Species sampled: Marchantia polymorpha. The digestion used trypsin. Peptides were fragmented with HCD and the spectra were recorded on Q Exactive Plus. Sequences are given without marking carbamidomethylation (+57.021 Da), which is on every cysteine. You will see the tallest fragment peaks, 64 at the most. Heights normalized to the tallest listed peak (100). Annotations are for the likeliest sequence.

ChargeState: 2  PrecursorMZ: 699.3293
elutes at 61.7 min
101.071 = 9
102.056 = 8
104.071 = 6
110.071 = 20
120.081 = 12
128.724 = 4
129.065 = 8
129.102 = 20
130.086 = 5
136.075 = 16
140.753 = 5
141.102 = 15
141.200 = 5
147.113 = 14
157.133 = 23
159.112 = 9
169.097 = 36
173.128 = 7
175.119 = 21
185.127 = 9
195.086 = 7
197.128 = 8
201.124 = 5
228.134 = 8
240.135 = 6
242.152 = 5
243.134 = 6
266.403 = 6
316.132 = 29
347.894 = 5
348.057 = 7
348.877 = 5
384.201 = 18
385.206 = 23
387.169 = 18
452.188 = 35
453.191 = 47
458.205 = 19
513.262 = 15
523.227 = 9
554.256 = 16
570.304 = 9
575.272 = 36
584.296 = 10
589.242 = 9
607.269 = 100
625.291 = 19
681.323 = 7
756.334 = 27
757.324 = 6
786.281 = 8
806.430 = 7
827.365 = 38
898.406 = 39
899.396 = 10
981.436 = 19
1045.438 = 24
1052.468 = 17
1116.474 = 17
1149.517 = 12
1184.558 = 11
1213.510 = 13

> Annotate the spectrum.
175.119 y(1) +R | 554.256 y(4) +SYE | 625.291 y(5) +A | 756.334 y(6) +M | 827.365 y(7) +A | 898.406 y(8) +A | 1045.438 y(9) +M[+15.9949] | 523.227 y(9)^2 | 1116.474 y(10) +A | 607.269 y(11)^2 +P | 185.127 b(2) +AL | 981.436 y(9)-64 | 575.272 y(11)-64^2 | 157.133 a(2) | 316.132 int(PAM[+15.9949]) | 387.169 int(PAM[+15.9949]A) | 458.205 int(PAM[+15.9949]AA) | 589.242 int(PAM[+15.9949]AAM) | 102.056 Imm-E | 136.075 Imm-Y

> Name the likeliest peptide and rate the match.
1. ALPAM[+15.9949]AAMASYER (near certain)

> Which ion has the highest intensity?
At m/z 607.269 the ion is y(11)^2, which denotes the last 11 residues (PAMAAMASYER), charge 2+.

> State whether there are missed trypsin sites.
None were missed.

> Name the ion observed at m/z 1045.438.
The signal at m/z 1045.438 corresponds to y(9), namely the last 9 residues (MAAMASYER), charge 1+.

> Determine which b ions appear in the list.
b2.